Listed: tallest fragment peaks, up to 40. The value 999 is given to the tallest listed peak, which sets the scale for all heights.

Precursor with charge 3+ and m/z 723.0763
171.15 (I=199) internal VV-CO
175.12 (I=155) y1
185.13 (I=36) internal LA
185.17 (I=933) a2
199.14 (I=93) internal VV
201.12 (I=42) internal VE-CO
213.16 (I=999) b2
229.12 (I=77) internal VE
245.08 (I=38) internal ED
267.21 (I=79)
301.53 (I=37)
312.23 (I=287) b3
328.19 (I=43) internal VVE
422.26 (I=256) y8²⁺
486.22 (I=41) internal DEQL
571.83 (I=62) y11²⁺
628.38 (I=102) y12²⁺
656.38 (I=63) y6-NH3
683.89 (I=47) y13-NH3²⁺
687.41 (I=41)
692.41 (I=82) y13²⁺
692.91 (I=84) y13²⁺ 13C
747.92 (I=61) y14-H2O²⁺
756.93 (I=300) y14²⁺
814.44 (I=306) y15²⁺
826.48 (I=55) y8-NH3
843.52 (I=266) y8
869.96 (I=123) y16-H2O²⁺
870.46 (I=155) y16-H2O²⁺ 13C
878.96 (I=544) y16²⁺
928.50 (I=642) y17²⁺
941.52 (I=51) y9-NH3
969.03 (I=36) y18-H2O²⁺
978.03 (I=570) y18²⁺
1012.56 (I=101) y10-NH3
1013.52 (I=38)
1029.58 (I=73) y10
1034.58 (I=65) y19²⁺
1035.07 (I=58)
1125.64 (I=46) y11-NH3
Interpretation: VLVVEDEQLLADAVATGLRR (confidence 99%)
PTMs: none
Theoretical neutral mass: 2166.2008 Da
Bonds covered: 12 of 19
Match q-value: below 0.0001
From protein: Response regulator transcription factor (OGH68_27980, A0ABY6IFG8)
Residues: 3-22
Measured neutral mass: 2166.207 Da
Order not fixed by the main ion series: A11-D12, A13-R19

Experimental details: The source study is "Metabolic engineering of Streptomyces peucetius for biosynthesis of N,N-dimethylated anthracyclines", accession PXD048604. The analysed material came from Streptomyces peucetius subsp. caesius. Digested with trypsin. The instrument in this experiment was Q Exactive HF; ions were fragmented by HCD.